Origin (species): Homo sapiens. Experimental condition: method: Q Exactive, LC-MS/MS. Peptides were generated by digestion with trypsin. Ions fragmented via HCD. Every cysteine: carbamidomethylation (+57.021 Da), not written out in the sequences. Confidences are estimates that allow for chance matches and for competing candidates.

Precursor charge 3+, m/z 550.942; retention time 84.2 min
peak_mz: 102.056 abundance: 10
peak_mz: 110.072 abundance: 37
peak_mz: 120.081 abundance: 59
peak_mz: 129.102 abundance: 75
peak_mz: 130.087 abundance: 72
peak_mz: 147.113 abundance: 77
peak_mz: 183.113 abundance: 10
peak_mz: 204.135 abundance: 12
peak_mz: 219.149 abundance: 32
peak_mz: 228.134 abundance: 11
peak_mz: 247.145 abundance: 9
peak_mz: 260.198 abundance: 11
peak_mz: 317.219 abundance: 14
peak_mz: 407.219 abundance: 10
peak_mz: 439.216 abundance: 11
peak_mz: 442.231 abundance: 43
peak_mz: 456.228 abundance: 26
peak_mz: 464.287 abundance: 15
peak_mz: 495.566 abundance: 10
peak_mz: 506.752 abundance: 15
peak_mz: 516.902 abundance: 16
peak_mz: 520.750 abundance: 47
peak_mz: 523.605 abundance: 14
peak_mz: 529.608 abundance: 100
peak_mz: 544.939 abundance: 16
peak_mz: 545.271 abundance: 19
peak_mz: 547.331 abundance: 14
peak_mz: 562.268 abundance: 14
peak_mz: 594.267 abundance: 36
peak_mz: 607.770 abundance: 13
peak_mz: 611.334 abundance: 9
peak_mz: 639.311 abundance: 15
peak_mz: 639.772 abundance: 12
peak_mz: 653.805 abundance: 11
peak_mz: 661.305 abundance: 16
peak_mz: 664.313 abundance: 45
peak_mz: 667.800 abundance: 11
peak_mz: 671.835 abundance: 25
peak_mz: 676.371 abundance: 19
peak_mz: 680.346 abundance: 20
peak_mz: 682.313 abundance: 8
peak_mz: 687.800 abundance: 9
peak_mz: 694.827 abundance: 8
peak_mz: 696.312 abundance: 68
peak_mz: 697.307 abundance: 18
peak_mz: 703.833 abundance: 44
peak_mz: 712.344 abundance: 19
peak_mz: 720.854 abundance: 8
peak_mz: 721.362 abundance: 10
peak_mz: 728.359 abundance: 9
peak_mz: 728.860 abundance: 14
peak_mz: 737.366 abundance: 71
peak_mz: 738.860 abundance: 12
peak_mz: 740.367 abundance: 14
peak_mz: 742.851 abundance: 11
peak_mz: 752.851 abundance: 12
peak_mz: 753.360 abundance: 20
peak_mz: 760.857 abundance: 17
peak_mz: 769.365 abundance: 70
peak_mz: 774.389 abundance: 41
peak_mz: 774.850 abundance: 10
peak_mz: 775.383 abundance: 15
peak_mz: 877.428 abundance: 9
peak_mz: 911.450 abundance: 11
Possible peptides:
- INQRFDHEM[Oxidation]FGLK (confidence 99%)
Modified residues: oxidation on M9; Molecular formula: C73H111N21O21S; Intensity explained: 70%; Bond coverage: 9 of 12; Protein match: Flavin-containing monooxygenase 5 (FMO5, P49326); Protein positions: 261-273; Neutral mass: 1649.804 Da
Ions assigned:
peak_mz: 102.056 abundance: 10 ann: imm. E
peak_mz: 110.072 abundance: 37 ann: imm. H
peak_mz: 120.081 abundance: 59 ann: imm. F
peak_mz: 129.102 abundance: 75 ann: y1-H2O
peak_mz: 130.087 abundance: 72 ann: y1-NH3
peak_mz: 147.113 abundance: 77 ann: y1
peak_mz: 183.113 abundance: 10 ann: none
peak_mz: 204.135 abundance: 12 ann: none
peak_mz: 219.149 abundance: 32 ann: none
peak_mz: 228.134 abundance: 11 ann: b2
peak_mz: 247.145 abundance: 9 ann: none
peak_mz: 260.198 abundance: 11 ann: y2
peak_mz: 317.219 abundance: 14 ann: y3
peak_mz: 407.219 abundance: 10 ann: y7-CH4SO^2+
peak_mz: 439.216 abundance: 11 ann: y7^2+
peak_mz: 442.231 abundance: 43 ann: none
peak_mz: 456.228 abundance: 26 ann: b7^2+
peak_mz: 464.287 abundance: 15 ann: y4
peak_mz: 495.566 abundance: 10 ann: none
peak_mz: 506.752 abundance: 15 ann: none
peak_mz: 516.902 abundance: 16 ann: none
peak_mz: 520.750 abundance: 47 ann: b8^2+
peak_mz: 523.605 abundance: 14 ann: none
peak_mz: 529.608 abundance: 100 ann: precursor-CH4SO^3+
peak_mz: 544.939 abundance: 16 ann: precursor-H2O^3+
peak_mz: 545.271 abundance: 19 ann: precursor-NH3^3+
peak_mz: 547.331 abundance: 14 ann: none
peak_mz: 562.268 abundance: 14 ann: none
peak_mz: 594.267 abundance: 36 ann: b9^2+
peak_mz: 607.770 abundance: 13 ann: none
peak_mz: 611.334 abundance: 9 ann: none
peak_mz: 639.311 abundance: 15 ann: y10-H2O^2+
peak_mz: 639.772 abundance: 12 ann: none
peak_mz: 653.805 abundance: 11 ann: none
peak_mz: 661.305 abundance: 16 ann: none
peak_mz: 664.313 abundance: 45 ann: none
peak_mz: 667.800 abundance: 11 ann: b10^2+
peak_mz: 671.835 abundance: 25 ann: none
peak_mz: 676.371 abundance: 19 ann: y6-CH4SO
peak_mz: 680.346 abundance: 20 ann: y11-CH4SO^2+
peak_mz: 682.313 abundance: 8 ann: none
peak_mz: 687.800 abundance: 9 ann: b11-NH3^2+
peak_mz: 694.827 abundance: 8 ann: none
peak_mz: 696.312 abundance: 68 ann: b11^2+
peak_mz: 697.307 abundance: 18 ann: none
peak_mz: 703.833 abundance: 44 ann: y11-NH3^2+
peak_mz: 712.344 abundance: 19 ann: y11^2+
peak_mz: 720.854 abundance: 8 ann: none
peak_mz: 721.362 abundance: 10 ann: none
peak_mz: 728.359 abundance: 9 ann: none
peak_mz: 728.860 abundance: 14 ann: none
peak_mz: 737.366 abundance: 71 ann: y12-CH4SO^2+
peak_mz: 738.860 abundance: 12 ann: none
peak_mz: 740.367 abundance: 14 ann: y6
peak_mz: 742.851 abundance: 11 ann: none
peak_mz: 752.851 abundance: 12 ann: b12^2+
peak_mz: 753.360 abundance: 20 ann: none
peak_mz: 760.857 abundance: 17 ann: y12-NH3^2+
peak_mz: 769.365 abundance: 70 ann: y12^2+
peak_mz: 774.389 abundance: 41 ann: b6
peak_mz: 774.850 abundance: 10 ann: none
peak_mz: 775.383 abundance: 15 ann: none
peak_mz: 877.428 abundance: 9 ann: y7
peak_mz: 911.450 abundance: 11 ann: b7